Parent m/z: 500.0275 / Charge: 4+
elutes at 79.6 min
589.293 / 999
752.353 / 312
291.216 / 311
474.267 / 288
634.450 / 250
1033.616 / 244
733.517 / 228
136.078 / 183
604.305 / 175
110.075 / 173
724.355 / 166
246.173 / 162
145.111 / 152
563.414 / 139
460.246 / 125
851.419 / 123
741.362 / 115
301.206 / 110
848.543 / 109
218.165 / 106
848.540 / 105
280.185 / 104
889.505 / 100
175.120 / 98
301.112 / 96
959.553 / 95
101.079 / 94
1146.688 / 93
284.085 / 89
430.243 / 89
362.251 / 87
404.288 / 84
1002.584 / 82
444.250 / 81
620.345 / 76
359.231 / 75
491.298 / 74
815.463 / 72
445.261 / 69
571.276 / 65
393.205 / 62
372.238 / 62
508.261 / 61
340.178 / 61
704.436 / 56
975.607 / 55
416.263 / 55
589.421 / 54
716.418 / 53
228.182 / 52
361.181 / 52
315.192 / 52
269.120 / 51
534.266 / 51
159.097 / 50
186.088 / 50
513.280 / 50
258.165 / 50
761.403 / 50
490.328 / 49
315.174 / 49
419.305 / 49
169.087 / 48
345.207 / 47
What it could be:
#1 [+144.1021]-TLDDYVIGQDVAK[+144.1021]K[+144.1021] [99%]
Modified residues: an iTRAQ 4-plex tag on the N-terminus, an iTRAQ 4-plex tag on K13 and an iTRAQ 4-plex tag on K14
Molecular formula: C81[13C]9H149N20[15N]3O27
Theoretical neutral mass: 1996.1206 Da
Mass error: -19.9 ppm
Bonds covered: 10 of 13
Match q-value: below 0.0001
Source protein: ATP-dependent Clp protease ATP-binding subunit ClpX (clpX, B5EQ29)
Taxon: Acidithiobacillus ferrooxidans
Precursor neutral mass: 1996.081 Da
Assignments: 136.08 (imm Y) | 186.09 (int GQ) | 218.17 (a1+) | 291.22 (y1+) | 301.11 (int GQD) | 345.21 (y7+++) | 416.26 (y5-NH3++) | 474.27 (b3+) | 563.41 (y2+) | 571.28 (b4-H2O+) | 589.29 (b4+) | 634.45 (y3+) | 733.52 (y4+) | 752.35 (b5+) | 848.54 (y5+) | 851.42 (b6+) | 1033.62 (y7+) | 1146.69 (y8+)

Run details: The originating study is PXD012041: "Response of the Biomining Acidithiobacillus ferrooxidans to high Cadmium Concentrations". The origin of the sample is Acidithiobacillus ferrooxidans ATCC 53993. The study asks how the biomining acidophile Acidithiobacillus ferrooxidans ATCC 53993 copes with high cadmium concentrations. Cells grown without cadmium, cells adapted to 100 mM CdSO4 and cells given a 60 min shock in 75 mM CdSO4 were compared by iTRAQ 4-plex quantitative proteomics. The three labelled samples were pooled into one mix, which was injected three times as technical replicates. Sample details: strain: ATCC 53993; material: cells; itraq mix: control (114), adapted to 100 mM CdSO4 (115), 60 min shock in 75 mM CdSO4 (116). The peptides result from digestion with trypsin. Spectrometer: TripleTOF 5600.